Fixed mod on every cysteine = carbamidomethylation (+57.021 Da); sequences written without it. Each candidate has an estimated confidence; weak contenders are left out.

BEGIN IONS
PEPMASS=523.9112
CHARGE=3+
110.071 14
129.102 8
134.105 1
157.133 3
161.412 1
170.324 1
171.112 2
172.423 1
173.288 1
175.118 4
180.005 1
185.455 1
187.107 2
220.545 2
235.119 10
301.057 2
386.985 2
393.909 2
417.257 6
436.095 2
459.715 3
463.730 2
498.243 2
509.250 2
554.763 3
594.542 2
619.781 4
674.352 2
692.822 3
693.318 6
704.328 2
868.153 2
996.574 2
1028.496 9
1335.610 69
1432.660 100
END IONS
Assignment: HPPSCFAETPDRR
Probability correct: 60%
Lower-ranked matches: nothing close
Peaks accounted for: 1432.660: y12 | 1335.610: y11 | 110.071: immonium H | 235.119: b2 | 175.118: y1 | 619.781: y10^2

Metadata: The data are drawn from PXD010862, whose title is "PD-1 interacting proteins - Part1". The sample material stems from Mus musculus. The study identifies proteins interacting with the coinhibitory receptor PD-1 in primary mouse CD4+ effector T cells by affinity purification of endogenously Twin-Strep-tagged PD-1 followed by mass spectrometry. Cells from PD-1-OST knock-in mice and from wild-type control mice were left unstimulated or treated with pervanadate for 2, 5 or 15 min, in three independent biological replicates. Experimental condition: material: CD4+ effector T cells; extract: Strep-Tactin affinity purification of PD-1 complexes. The proteins had been digested by trypsin. The measurements were made on Orbitrap Fusion Lumos. Processing: isotope clusters collapsed and converted to charge 1; other peaks left as measured.